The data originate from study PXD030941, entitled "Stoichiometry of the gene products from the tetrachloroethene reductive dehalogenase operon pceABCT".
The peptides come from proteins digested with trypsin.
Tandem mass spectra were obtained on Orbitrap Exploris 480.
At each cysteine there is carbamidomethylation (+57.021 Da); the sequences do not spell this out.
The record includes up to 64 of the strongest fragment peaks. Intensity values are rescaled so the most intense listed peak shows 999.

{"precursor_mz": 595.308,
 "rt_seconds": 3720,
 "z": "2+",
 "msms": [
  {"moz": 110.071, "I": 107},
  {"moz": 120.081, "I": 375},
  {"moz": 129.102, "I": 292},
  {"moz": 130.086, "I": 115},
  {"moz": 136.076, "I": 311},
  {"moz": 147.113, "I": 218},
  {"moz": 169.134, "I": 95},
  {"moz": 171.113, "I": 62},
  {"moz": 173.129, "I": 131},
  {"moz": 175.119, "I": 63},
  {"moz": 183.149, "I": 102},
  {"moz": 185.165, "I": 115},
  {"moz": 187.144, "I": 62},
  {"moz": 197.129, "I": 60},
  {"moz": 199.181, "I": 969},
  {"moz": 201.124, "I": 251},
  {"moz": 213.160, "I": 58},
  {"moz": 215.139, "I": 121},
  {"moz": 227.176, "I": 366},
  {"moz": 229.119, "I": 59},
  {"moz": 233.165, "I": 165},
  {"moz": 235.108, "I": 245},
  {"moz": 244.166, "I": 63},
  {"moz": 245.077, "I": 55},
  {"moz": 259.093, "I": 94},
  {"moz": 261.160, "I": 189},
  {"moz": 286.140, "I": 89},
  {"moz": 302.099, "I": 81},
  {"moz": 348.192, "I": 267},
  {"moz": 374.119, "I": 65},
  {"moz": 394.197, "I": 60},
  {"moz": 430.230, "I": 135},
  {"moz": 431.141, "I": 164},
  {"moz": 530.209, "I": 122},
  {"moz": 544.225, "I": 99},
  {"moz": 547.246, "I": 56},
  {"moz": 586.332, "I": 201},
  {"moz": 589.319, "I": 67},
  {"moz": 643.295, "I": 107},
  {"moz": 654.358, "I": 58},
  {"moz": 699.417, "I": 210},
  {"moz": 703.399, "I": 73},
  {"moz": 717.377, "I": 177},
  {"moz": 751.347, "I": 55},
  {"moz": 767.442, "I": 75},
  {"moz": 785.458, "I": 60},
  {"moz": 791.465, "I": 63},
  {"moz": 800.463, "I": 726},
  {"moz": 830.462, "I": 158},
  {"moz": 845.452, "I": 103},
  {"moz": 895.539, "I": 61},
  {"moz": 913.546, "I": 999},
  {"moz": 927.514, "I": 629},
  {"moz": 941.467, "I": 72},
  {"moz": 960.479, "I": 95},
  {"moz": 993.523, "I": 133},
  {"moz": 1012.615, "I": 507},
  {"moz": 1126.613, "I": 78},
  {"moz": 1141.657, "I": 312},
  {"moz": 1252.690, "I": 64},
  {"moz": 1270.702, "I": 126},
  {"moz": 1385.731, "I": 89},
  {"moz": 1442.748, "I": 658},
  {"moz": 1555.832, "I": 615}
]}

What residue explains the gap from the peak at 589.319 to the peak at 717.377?
It works out to 128.058, which fits glutamine (Q) (residue mass 128.059).

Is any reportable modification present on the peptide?
Modifications to report: none.

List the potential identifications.
DFPLQDVEVK
ID confidence: 0.99

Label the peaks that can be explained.
120.081 [imm(F)]; 129.102 [y1-H2O]; 130.086 [y1-NH3]; 147.113 [y1]; 235.108 [a2]; 589.319 [y5]; 717.377 [y6]; 830.462 [y7]; 927.514 [y8]
Another precursor seems to contribute: LIIGDEEVLTIRPADK (3+), giving 227.176 [b2]; 430.230 [y4]; 586.332 [y5]; 699.417 [y6]; 800.463 [y7]; 913.546 [y8]; 1012.615 [y9]; 1141.657 [y10]; 1270.702 [y11]; 1385.731 [y12]; 1442.748 [y13]; 1555.832 [y14]